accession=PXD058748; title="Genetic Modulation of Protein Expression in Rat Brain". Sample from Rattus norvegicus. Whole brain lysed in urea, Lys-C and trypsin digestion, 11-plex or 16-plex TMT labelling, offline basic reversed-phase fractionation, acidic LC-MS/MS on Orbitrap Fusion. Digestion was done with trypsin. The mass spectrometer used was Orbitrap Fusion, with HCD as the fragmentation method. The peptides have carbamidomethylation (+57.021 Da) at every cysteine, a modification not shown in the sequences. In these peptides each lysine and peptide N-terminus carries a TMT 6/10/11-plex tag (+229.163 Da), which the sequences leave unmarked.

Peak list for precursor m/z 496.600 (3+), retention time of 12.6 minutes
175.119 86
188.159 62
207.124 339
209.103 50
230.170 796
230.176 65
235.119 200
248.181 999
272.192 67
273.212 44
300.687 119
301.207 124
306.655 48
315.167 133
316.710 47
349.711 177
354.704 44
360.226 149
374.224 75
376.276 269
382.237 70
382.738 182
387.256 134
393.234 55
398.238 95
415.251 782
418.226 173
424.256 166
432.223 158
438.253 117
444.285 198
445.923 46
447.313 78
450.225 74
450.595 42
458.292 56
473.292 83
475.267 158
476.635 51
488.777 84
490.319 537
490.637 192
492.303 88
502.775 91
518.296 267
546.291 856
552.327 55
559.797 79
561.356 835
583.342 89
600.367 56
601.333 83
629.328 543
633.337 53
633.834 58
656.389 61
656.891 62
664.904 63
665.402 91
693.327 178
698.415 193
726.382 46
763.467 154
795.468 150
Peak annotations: 376.276 is y1, 490.319 is y2, 561.356 is y3, 698.415 is y4, 349.711 is y4^2+, 795.468 is y5, 398.238 is y5^2+, 301.207 is b1, 415.251 is b2, 546.291 is b3, 693.327 is b4, 473.292 is y2-17, 629.328 is b4-64, 726.382 is b5-64, 273.212 is a1, 387.256 is a2, 518.296 is a3, 475.267 is prec-64^3+, 207.124 is internal PH-28, 209.103 is internal HA, 235.119 is internal PH, 230.170 is intact tag
ID: ANMM(ox)PHANK
Estimated confidence: 0.99
Chemical formula: C57[13C]8H108N16[15N]2O17S2; Theoretical neutral mass: 1486.7790 Da; Share of listed intensity explained: 59%; Bonds covered: 8 of 8; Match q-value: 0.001; Taxon: Rattus norvegicus; Order not shown by the fragments: none